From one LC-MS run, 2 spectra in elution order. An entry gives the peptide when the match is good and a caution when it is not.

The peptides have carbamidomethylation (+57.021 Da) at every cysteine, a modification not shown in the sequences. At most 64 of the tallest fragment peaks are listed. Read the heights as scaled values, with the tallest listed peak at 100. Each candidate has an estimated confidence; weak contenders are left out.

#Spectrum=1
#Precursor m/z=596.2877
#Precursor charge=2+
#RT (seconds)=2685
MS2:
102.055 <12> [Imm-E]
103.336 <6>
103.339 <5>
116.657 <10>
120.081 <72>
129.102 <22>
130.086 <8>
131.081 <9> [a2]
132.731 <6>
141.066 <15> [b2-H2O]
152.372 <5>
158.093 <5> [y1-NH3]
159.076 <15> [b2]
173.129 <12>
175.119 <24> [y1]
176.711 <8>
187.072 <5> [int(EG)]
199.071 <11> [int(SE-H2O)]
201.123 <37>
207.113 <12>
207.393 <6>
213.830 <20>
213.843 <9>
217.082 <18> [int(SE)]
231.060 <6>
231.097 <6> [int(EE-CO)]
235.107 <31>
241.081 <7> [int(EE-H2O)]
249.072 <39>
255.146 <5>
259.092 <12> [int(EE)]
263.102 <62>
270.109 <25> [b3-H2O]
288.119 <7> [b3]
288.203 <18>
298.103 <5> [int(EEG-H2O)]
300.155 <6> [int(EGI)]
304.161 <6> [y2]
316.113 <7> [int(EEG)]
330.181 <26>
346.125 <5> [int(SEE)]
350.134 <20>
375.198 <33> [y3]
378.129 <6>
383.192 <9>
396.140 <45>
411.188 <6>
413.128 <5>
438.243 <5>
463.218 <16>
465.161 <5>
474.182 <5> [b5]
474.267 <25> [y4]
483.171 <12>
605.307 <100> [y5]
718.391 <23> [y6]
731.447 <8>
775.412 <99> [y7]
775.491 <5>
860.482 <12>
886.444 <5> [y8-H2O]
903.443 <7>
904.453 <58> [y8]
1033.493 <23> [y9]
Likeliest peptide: ASEEGIMVAER, leaning
Precursor neutral mass: 1190.561 Da

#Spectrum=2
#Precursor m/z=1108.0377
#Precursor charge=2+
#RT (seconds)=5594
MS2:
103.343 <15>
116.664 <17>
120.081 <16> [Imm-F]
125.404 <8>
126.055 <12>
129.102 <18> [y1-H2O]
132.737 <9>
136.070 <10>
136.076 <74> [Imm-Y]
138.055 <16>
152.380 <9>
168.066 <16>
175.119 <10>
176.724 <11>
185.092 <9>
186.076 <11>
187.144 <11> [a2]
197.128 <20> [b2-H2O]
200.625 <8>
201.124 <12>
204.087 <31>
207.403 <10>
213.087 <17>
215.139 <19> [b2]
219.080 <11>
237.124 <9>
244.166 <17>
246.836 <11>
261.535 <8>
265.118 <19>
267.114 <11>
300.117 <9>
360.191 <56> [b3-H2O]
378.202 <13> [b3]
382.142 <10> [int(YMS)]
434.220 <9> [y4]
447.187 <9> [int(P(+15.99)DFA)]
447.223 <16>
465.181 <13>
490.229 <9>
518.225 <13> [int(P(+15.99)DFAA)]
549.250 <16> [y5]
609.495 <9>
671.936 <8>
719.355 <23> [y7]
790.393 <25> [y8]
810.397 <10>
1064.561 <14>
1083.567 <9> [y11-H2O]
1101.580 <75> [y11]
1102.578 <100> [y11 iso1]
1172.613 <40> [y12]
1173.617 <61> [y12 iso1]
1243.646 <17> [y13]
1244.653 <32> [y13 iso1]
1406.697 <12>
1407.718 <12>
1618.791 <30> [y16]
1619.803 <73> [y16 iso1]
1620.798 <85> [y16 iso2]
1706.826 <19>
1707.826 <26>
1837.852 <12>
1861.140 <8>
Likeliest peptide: ITYMSP(+15.99)DFAAPTLAGLDDATK isolated at M+1, fairly confident
Modifications: oxidation on P6
Precursor neutral mass: 2214.061 Da (M+1 peak)

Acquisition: Protease for the digest: trypsin. Measured on Q Exactive HF.